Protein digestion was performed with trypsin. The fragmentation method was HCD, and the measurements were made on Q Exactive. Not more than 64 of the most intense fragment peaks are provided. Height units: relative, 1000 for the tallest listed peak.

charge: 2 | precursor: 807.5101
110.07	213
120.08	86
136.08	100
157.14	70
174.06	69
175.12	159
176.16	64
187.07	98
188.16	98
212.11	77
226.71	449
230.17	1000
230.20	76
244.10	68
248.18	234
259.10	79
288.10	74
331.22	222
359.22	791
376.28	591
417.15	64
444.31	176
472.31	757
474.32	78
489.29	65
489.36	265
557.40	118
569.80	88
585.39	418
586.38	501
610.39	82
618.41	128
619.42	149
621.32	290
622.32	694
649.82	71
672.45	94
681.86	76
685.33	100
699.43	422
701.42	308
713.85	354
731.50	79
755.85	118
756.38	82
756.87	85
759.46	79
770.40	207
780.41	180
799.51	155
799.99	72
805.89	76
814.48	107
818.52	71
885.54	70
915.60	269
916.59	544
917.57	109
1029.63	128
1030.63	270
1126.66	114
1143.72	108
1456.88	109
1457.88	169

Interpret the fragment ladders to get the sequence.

The 2+ precursor at m/z 807.5101 corresponds to a neutral mass of 1613.006 Da.

y ladder (C-terminus first), start = water + proton (19.018):
y1 376.28: +357.26 = K(+229.16)
y2 489.36: +113.08 = L/I
y3 618.41: +129.05 = E
y4 731.50: +113.09 = L/I
y5 818.52: +87.02 = S
y7 1029.63: +211.11 = a gap that fits N + P (order open)
Gap between the last y ion and the whole peptide (MH+): 584.38 = an unresolved gap

b ladder (N-terminus first), start = proton (1.007):
b1 359.22: +358.21 = E with the terminal +229.16
b2 472.31: +113.09 = L/I
b3 585.39: +113.08 = L/I
b4 699.43: +114.04 = N

Across the two ladders, b 699.43 to the complement of y 818.52: 97.07 = P

The sequence assigned to this spectrum is (tmt)-ELINPSIEIK(tmt), and its computed mass is 1612.981 Da. Telling L from I takes more than these masses.

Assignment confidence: 99%
Fragment assignments:
whole tag	230.17
a1	331.22
b1	359.22
y1	376.28
a2	444.31
b2	472.31
y2	489.36
a3	557.40
b3	585.39
y3	618.41
b4	699.43
y4	731.50
y5	818.52
y6	915.60
y7	1029.63